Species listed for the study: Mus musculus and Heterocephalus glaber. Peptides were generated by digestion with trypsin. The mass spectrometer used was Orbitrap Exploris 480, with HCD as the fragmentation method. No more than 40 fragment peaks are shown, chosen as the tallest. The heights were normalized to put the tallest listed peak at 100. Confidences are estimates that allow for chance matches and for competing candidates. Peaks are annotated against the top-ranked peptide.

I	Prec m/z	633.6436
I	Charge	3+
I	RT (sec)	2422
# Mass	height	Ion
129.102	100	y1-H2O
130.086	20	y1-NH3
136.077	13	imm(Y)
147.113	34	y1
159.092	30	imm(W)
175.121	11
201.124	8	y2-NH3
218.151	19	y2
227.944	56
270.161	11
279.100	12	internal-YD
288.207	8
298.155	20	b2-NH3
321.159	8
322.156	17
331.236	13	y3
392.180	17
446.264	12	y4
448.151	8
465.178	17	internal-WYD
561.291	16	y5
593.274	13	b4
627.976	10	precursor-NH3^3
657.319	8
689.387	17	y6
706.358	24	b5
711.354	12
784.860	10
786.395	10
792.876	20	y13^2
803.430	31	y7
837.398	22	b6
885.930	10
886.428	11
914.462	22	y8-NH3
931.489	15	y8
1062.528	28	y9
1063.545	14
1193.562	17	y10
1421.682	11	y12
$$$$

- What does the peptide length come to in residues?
  15 residues long.

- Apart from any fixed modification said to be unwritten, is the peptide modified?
  No reportable modification.

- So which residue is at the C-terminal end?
  Lysine, K.

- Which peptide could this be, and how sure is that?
  KWYDLMMQNKDDLAK
Reliability: 99%